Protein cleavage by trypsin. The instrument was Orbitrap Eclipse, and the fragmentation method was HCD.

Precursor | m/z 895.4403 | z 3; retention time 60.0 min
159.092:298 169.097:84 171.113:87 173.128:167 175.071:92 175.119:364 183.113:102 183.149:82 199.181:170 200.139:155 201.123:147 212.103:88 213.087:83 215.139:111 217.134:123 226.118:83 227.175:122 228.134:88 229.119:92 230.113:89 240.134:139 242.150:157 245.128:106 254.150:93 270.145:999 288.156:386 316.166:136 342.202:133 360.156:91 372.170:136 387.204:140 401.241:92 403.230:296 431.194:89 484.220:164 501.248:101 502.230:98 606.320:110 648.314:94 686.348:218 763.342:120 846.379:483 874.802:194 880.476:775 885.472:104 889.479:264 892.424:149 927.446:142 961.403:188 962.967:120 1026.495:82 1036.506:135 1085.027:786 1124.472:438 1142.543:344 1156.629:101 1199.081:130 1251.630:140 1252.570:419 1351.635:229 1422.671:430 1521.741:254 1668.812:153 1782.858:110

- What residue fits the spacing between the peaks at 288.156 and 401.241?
  Peak-to-peak difference 113.085; matches leucine or isoleucine (L/I), residue mass 113.084.

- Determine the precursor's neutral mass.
  M = (m/z − 1.00728) × 3 = 2683.299 Da.

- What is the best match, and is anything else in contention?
  SSLIDPFAANFVAVKYDC(cam)PADLDR (99%)

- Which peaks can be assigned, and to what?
  169.097 [internal-PA], 171.113 [internal-VA], 173.128 [internal-SL-CO], 175.071 [b2+], 175.119 [y1+], 183.113 [internal-SL-H2O], 199.181 [internal-LI-CO], 201.123 [internal-SL], 213.087 [internal-DP], 217.134 [internal-PF-CO], 227.175 [internal-LI], 229.119 [internal-ID], 245.128 [internal-PF], 270.145 [b3-H2O+], 288.156 [b3+], 316.166 [internal-PFA], 342.202 [internal-LID], 360.156 [internal-DPF], 387.204 [internal-PFAA], 401.241 [b4+], 403.230 [y3+], 431.194 [internal-DPFA], 501.248 [internal-PFAAN], 648.314 [internal-PFAANF], 686.348 [y6+], 846.379 [y7+], 927.446 [y16++], 961.403 [y8+], 962.967 [y17++], 1036.506 [y18++], 1085.027 [y19++], 1124.472 [y9+], 1142.543 [y20++], 1199.081 [y21++], 1252.570 [y10+], 1351.635 [y11+], 1422.671 [y12+], 1521.741 [y13+], 1668.812 [y14+], 1782.858 [y15+]

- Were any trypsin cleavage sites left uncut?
  Missed cleavage count: 1; located after K15.

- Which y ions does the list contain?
  y1, y3, y6, y7, y8, y9, y10, y11, y12, y13, y14, y15, y16, y17, y18, y19, y20 and y21.

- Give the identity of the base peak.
  Assignment for m/z 270.145: b3-H2O+, i.e. the first 3 residues (SSL), charge 1+ after loss of water.